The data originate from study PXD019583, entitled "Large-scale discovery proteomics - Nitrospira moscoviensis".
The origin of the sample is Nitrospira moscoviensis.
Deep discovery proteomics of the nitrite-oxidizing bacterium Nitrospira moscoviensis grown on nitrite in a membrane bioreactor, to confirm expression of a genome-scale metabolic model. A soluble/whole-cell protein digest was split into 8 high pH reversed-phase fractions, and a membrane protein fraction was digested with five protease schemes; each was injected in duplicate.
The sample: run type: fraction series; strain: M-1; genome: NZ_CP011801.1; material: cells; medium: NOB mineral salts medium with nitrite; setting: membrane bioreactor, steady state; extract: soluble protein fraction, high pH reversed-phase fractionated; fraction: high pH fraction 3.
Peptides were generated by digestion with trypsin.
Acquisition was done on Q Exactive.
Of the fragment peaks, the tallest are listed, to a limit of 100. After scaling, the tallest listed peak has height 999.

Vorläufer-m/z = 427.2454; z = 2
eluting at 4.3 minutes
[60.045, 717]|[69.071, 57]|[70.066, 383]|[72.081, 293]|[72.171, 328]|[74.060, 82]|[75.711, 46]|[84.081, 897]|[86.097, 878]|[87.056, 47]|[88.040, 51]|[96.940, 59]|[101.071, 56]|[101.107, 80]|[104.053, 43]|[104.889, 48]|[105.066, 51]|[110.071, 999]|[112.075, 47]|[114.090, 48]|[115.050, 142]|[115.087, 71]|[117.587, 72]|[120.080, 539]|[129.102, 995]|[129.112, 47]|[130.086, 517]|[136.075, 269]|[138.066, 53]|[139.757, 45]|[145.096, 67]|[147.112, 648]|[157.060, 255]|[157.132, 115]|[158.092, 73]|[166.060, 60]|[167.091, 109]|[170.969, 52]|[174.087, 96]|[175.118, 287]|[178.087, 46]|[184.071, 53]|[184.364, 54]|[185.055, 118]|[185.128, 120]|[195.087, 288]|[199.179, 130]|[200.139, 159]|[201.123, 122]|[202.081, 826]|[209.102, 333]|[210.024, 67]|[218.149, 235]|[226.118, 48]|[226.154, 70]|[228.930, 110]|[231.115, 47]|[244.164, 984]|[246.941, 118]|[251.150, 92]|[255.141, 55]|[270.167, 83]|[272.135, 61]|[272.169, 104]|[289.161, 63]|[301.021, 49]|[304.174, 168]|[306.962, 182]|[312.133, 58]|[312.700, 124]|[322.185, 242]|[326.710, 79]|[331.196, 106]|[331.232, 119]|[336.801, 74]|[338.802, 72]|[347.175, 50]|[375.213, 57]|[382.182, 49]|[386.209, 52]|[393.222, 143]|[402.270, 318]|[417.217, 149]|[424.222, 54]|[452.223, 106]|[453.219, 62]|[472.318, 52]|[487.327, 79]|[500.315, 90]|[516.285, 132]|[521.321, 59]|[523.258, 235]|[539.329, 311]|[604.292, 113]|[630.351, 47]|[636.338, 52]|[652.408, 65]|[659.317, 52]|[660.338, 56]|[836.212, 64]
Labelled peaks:
147.112 y1 +K
218.149 y2 +A
331.232 y3 +L
402.270 y4 +A
539.329 y5 +H
270.167 y5++
652.408 y6 +I
326.710 y6++
202.081 b2 +SN
452.223 b4 +IH
523.258 b5 +A
636.338 b6 +L
129.102 y1-H2O
130.086 y1-NH3
200.139 y2-H2O
201.123 y2-NH3
375.213 y7-NH3++
184.071 b2-H2O
185.055 b2-NH3
60.045 a1
174.087 a2
322.185 int IHA
393.222 int HALA
84.081 immonium K-NH3
86.097 immonium L/I
87.056 immonium N
101.107 immonium K
110.071 immonium H
Assignment: SNIHALAK, very strong, 99%
PTMs: none | Formula: C37H64N12O11 | Precursor mass error: -6.4 ppm | Bond coverage: 6 of 7 | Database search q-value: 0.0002 | Organism: Nitrospira moscoviensis | Order not fixed by the main ion series: S1-N2